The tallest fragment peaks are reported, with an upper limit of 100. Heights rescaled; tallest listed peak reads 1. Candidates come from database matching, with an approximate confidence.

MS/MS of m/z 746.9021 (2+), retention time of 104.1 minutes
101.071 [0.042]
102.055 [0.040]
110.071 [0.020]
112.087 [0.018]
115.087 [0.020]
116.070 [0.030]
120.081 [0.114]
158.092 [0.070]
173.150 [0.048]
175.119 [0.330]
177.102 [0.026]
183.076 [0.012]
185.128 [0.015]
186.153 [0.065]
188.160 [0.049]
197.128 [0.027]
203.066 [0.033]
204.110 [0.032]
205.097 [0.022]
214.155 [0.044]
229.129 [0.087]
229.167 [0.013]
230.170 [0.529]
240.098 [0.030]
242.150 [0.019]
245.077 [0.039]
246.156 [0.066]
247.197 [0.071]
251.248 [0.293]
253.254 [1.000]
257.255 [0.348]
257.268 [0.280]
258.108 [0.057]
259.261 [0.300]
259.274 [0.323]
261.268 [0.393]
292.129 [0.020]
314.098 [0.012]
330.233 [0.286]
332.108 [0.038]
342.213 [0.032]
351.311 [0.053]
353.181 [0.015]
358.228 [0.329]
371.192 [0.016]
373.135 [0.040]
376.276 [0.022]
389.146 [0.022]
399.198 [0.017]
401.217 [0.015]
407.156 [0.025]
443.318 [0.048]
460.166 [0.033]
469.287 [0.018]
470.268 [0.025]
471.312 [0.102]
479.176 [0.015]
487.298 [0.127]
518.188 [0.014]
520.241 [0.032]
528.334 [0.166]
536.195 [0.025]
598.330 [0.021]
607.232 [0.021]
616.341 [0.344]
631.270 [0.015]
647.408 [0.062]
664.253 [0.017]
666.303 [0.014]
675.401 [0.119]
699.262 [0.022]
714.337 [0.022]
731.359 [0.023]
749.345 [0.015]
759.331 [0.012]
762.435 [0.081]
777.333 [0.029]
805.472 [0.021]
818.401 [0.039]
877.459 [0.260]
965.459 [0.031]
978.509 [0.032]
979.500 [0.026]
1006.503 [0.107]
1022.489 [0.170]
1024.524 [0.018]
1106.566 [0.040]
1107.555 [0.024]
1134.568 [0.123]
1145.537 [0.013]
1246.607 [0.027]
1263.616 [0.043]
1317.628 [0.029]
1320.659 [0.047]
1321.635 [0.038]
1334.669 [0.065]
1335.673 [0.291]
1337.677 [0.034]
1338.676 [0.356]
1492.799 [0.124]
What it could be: {"(tmt)-QLGFSDEQIAR": 0.99}
Molecular formula: C62[13C]4H106N17[15N]O21
Theoretical neutral mass: 1491.7884 Da
Mass error: +0.8 ppm
Backbone bonds with an ion: 10 of 10
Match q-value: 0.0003
What each peak is: immonium Q (101.071) | immonium E (102.055) | immonium R-NH3 (112.087) | immonium F (120.081) | y1-NH3 (158.092) | y1 (175.119) | y2-NH3 (229.129) | intact tag (230.170) | y2 (246.156) | GFS internal (292.129) | SDE-H2O internal (314.098) | a1 (330.233) | SDE internal (332.108) | y3-NH3 (342.213) | EQI-H2O internal (353.181) | b1 (358.228) | EQI internal (371.192) | DEQ internal (373.135) | GFSD internal (407.156) | a2 (443.318) | SDEQ internal (460.166) | y4-H2O (469.287) | y4-NH3 (470.268) | b2 (471.312) | FSDE internal (479.176) | y4 (487.298) | b3 (528.334) | y5-H2O (598.330) | y5 (616.341) | a4 (647.408) | b4 (675.401) | y6-NH3 (714.337) | b5 (762.435) | y7 (818.401) | b6 (877.459) | y8 (965.459) | a7 (978.509) | b7 (1006.503) | y9 (1022.489) | a8 (1106.566) | b8 (1134.568) | parent (1492.799)

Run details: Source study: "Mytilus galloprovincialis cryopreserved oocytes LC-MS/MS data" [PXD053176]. organism=Mytilus galloprovincialis. Sample conditions: material: oocytes; multiplexed conditions: seawater control, DMSO 1.5 M, ethylene glycol 1.5 M, each cryoprotectant with flash freezing or monitored slow freezing; fraction: 3. Protease used: trypsin. The instrument was LTQ Orbitrap Elite.